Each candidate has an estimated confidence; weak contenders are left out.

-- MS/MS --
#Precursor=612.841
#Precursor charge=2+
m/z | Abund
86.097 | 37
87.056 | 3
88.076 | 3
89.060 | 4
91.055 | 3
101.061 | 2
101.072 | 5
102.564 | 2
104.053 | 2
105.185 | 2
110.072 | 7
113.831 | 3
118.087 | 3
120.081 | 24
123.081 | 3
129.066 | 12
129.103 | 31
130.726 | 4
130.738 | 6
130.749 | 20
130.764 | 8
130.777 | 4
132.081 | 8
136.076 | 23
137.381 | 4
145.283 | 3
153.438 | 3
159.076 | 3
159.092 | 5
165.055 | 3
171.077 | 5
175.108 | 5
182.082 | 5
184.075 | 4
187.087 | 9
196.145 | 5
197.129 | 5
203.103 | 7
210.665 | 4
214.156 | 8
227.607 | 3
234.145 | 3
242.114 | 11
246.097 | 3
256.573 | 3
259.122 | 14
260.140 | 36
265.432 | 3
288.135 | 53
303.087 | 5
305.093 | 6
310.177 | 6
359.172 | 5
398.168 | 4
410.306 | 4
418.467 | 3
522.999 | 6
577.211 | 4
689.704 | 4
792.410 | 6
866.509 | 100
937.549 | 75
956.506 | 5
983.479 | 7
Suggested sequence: TWAPERPLVGV
ID confidence: 70%
Could also be: something unlisted 30%
Measured neutral mass: 1223.667 Da
Labelled peaks:
imm(L/I): 86.097
y_1: 118.087
imm(W): 159.092
y_2: 175.108
a_2: 260.140
b_2: 288.135
b_3: 359.172
y_8: 866.509
y_9: 937.549

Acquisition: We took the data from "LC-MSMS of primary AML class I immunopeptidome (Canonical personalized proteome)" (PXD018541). Sample source (organism): Homo sapiens. The peptides under study were measured in the absence of a protease digestion step. Spectra from Q Exactive HF.